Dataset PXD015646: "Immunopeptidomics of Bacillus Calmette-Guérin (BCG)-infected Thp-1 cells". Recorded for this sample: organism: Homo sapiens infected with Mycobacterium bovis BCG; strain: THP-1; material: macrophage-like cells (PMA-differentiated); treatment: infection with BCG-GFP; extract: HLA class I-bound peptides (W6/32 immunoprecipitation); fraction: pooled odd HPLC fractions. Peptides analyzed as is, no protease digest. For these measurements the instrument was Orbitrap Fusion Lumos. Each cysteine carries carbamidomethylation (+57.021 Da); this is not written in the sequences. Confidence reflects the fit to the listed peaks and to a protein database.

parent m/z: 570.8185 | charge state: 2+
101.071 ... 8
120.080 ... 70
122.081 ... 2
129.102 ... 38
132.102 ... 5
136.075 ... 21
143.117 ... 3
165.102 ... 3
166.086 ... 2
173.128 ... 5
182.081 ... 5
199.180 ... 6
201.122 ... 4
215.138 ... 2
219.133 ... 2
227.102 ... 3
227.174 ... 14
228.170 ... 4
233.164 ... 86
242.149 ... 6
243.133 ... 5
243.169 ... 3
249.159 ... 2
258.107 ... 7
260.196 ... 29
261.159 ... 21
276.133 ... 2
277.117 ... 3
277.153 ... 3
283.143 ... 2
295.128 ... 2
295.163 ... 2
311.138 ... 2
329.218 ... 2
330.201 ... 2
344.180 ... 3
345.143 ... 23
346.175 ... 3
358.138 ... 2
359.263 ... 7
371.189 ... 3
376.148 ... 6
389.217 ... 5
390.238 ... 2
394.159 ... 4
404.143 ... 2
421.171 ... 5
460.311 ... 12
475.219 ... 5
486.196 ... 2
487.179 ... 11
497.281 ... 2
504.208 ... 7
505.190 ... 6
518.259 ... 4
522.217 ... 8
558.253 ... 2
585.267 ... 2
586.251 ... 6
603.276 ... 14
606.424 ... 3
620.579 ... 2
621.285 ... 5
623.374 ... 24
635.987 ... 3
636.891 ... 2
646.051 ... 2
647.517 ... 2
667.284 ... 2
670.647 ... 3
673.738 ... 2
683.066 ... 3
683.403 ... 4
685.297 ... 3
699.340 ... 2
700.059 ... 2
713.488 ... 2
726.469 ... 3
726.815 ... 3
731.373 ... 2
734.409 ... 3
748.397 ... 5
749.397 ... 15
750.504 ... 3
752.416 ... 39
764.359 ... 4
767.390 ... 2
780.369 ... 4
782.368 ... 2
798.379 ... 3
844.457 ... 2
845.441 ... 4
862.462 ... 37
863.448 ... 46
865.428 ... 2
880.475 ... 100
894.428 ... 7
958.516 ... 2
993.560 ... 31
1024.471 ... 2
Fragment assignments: 132.102 -> y1+ | 260.196 -> y2+ | 359.263 -> y3+ | 460.311 -> y4+ | 623.374 -> y5+ | 752.416 -> y6+ | 880.475 -> y7+ | 993.560 -> y8+ | 497.281 -> y8++ | 261.159 -> b2+ | 389.217 -> b3+ | 518.259 -> b4+ | 782.368 -> b6+ | 243.169 -> y2-NH3+ | 734.409 -> y6-H2O+ | 862.462 -> y7-H2O+ | 863.448 -> y7-NH3+ | 764.359 -> b6-H2O+ | 233.164 -> a2+ | 173.128 -> internal-TV-CO | 201.122 -> internal-TV | 228.170 -> internal-VK | 242.149 -> internal-LQ | 258.107 -> internal-QE | 329.218 -> internal-TVK | 371.189 -> internal-LQE | 376.148 -> internal-EYT-H2O | 394.159 -> internal-EYT | 421.171 -> internal-QEY | 522.217 -> internal-QEYT | 101.071 -> imm(Q) | 120.080 -> imm(F) | 136.075 -> imm(Y)
Putative peptide: FLQEYTVKL
Estimated confidence: 99%
Other candidates: none in contention
Mods: none
Formula: C55H85N11O15
Error: -0.2 ppm
From protein: Glutathione S-transferase A4 (GSTA4, O15217)
Position in protein: 180-188
Residues the ladder does not order: none